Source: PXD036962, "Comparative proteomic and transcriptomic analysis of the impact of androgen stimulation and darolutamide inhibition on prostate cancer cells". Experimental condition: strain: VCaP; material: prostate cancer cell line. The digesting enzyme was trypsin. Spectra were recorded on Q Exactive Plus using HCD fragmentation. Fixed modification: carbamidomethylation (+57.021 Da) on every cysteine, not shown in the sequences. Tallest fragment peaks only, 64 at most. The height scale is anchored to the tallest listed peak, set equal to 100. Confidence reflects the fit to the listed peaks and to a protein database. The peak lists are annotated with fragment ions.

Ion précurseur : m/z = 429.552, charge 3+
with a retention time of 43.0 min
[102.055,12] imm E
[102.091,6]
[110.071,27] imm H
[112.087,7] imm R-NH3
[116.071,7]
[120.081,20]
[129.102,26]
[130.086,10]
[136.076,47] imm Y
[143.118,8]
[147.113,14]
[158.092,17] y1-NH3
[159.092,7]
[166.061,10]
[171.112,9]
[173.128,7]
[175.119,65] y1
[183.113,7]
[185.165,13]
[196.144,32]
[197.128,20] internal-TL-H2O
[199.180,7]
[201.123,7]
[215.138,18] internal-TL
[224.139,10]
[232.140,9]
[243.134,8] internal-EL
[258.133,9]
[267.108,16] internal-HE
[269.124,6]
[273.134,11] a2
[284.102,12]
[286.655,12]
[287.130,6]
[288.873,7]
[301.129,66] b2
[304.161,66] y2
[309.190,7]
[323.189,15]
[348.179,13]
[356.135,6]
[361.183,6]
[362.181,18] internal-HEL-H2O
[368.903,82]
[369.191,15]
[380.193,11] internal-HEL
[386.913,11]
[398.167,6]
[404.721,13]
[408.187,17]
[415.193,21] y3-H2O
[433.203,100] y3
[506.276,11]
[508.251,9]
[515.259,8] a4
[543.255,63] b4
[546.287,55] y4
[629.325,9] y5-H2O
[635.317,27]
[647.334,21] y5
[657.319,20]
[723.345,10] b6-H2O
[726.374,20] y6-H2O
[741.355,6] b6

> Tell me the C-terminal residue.
Arginine, symbol R.

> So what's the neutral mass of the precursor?
The value is 1285.634 Da, the product of (m/z − 1.00728) and 3.

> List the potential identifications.
  YHELPTLEER | 99%

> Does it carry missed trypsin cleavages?
The peptide contains none.

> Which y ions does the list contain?
y1, y2, y3, y4 and y5.